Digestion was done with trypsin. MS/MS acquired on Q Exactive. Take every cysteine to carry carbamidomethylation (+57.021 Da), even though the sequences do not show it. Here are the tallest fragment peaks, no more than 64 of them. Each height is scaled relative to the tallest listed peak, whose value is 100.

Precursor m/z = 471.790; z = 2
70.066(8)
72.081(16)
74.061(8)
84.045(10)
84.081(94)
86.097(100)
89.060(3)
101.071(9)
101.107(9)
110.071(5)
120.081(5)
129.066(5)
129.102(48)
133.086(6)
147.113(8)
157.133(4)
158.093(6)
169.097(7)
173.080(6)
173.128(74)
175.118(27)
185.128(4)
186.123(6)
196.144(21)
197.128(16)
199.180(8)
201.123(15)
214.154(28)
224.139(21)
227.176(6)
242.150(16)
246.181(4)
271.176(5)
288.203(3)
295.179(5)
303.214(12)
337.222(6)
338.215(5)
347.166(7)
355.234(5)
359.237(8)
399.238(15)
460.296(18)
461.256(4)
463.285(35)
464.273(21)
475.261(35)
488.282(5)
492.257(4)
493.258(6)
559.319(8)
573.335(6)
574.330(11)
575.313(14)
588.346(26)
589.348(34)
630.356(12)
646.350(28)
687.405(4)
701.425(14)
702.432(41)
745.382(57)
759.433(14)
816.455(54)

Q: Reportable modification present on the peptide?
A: No, nothing to report.

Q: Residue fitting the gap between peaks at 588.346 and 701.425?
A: Measured gap 113.079 versus residue mass 113.084: a match to leucine or isoleucine (L/I).

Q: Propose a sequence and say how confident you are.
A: QLIIGDRK
ID confidence: 0.99

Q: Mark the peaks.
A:
y1 147.113
y2 303.214
y4 475.261
y5 588.346
y6 701.425
b2 242.150
b3 355.234
y1-H2O 129.102
b2-H2O 224.139
b3-H2O 337.222
a1 101.071
a2 214.154
imm Q-NH3 84.045
imm K-NH3 84.081
imm L/I 86.097
imm K 101.107
Apparently also in the isolation window: KGLADTALR/2 at m/z 472.78, with y1 175.118, b2 186.123, y2 288.203, y3 359.237, y5 575.313, y6 646.350, y7 759.433, y8 816.455